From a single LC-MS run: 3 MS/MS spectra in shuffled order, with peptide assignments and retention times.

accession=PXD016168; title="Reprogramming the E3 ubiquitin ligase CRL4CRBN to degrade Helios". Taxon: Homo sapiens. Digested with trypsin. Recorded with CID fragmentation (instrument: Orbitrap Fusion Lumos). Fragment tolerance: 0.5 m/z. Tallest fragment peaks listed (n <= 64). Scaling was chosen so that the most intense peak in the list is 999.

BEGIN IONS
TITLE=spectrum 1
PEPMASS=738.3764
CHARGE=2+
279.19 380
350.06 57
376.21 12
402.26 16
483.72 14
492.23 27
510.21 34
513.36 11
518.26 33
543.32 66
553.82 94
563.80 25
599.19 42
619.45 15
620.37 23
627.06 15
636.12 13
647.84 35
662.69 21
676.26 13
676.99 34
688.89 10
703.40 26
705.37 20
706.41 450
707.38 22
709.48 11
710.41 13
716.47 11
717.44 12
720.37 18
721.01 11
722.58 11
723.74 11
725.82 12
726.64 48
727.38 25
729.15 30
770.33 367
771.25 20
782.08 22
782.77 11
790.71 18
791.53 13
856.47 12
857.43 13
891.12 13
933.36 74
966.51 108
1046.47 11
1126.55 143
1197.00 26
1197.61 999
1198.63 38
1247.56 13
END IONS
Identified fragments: y2 +PY = 279.19 | y3 +A = 350.06 | y4 +C(cam) = 510.21 | y6 +PY = 770.33 | y7 +Y = 933.36 | b3 +(tmt)-TVL = 543.32 | b4 +Y = 706.41 | b6 +PY = 966.51 | b7 +C(cam) = 1126.55 | b8 +A = 1197.61 | y4-H2O = 492.23 | b4 isotope = 707.38 | y6 isotope = 771.25 | b8 isotope = 1198.63
Rank 1: (tmt)-TVLYPYC(cam)APY
Chance of being right: 99%
RT: 149.3 min

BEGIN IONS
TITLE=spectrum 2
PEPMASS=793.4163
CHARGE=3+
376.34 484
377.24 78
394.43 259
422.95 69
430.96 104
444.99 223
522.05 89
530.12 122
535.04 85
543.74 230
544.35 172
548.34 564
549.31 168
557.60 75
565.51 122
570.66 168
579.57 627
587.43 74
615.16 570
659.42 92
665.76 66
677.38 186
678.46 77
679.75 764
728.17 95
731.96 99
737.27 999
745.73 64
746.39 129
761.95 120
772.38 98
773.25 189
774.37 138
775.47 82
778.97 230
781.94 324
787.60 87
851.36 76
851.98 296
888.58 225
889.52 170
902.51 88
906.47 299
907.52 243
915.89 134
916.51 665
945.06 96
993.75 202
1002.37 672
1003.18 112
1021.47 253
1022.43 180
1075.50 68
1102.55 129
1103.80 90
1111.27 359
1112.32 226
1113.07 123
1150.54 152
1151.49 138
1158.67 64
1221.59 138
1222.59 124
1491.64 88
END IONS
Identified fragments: y1 +K(tmt) = 376.34 | y3 +GD = 548.34 | y4 +E = 677.38 | y6 +DN = 906.47 | y7 +D = 1021.47 | y8 +E = 1150.54 | y9 +A = 1221.59 | y12 2+ +PTA = 745.73 | b1 +(tmt)-K(tmt) = 587.43 | b3 2+ +AE = 394.43 | b4 +T = 888.58 | b4 2+ = 444.99 | b7 2+ +PTA = 579.57 | b8 2+ +A = 615.16 | b9 2+ +E = 679.75 | b10 2+ +D = 737.27 | b12 2+ +DN = 851.36 | b13 2+ +E = 915.89 | b15 2+ +GD = 1002.37 | y4-H2O = 659.42 | y1 isotope = 377.24 | y3 isotope = 549.31 | y4 isotope = 678.46 | y7 isotope = 1022.43 | y8 isotope = 1151.49 | y9 isotope = 1222.59
Rank 1: (tmt)-K(tmt)AETPTAAEDDNEGDK(tmt)
Chance of being right: 99%
RT: 19.6 min

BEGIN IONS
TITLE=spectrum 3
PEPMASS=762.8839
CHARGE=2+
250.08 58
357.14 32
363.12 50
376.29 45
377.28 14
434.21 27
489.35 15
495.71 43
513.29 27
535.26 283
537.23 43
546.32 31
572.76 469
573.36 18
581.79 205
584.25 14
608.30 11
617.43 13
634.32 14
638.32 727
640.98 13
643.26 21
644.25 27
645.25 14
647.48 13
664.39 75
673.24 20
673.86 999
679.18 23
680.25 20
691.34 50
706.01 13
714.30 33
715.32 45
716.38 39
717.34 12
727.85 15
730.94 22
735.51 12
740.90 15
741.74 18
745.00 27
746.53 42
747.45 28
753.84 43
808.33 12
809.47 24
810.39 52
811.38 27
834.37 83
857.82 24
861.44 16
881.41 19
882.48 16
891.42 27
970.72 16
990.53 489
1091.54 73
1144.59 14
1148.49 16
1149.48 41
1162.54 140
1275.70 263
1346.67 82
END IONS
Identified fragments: y2 +AC(cam) = 250.08 | y3 +L = 363.12 | y4 +A = 434.21 | y7 +GVT = 691.34 | y10 +EVA = 990.53 | b4 = 664.39 | b6 +VA = 834.37 | b7 +G = 891.42 | b9 +VT = 1091.54 | b10 +A = 1162.54 | b11 +L = 1275.70 | b12 +A = 1346.67 | b10-H2O = 1144.59 | a2 = 376.29 | y5 or b3 = 535.26 | parent-H2O 2+ = 753.84
Rank 1: (tmt)-SSMEVAGVTALAC(cam)
Chance of being right: 98%
RT: 119.5 min